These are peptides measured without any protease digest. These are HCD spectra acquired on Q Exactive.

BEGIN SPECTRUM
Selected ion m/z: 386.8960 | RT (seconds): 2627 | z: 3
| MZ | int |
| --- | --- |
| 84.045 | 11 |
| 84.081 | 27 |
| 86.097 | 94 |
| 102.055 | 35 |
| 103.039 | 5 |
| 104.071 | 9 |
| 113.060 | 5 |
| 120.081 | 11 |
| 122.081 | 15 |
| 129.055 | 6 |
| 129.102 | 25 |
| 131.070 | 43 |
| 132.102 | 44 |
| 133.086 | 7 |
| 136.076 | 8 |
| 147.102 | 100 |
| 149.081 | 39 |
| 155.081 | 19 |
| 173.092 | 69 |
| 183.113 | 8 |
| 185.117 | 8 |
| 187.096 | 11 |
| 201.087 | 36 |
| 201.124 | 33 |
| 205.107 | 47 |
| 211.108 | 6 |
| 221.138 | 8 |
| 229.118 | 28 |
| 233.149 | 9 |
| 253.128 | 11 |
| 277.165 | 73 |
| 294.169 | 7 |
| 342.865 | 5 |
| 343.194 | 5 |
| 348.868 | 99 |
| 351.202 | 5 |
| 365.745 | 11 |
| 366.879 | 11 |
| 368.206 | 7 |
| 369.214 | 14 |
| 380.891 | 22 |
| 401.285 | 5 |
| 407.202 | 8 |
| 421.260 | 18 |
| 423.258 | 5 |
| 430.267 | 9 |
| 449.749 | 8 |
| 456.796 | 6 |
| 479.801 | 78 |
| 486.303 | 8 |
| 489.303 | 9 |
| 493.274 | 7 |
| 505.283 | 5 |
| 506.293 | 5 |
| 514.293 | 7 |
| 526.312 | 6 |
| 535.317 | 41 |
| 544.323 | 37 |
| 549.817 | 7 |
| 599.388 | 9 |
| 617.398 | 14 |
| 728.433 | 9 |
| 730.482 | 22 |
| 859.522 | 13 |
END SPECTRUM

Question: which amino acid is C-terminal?
Leucine or isoleucine, symbol L/I.

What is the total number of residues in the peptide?
11 residues in total.

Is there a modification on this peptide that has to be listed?
None to report.

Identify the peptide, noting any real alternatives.
AEVELKKGATL, high

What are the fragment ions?
86.10 Imm-L/I, 479.80 y9++, 173.09 a2, 132.10 y1, 535.32 y10-H2O++, 544.32 y10++, 201.09 b2, 102.06 Imm-E, 201.12 internal EV-CO, 229.12 internal EV, 84.08 Imm-K-NH3, 730.48 y7, 380.89 precursor-H2O+++, 421.26 y8-H2O++, 617.40 y6, 859.52 y8, 84.05 Imm-E-H2O, 365.75 y7++, 489.30 y5, 430.27 y8++, 599.39 y6-H2O, 233.15 y2, 514.29 b10++, 211.11 internal EV-H2O, 343.19 y4-H2O, 505.28 b10-H2O++

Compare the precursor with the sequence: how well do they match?
That is an error of +0.5 ppm, since the calculated m/z is 386.8958.

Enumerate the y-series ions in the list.
y1, y2, y5, y6, y7, y8, y9 and y10.

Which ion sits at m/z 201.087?
The peak at m/z 201.087 comes from b2, that is, the first 2 residues (AE), charge 1+.

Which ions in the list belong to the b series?
b2 and b10.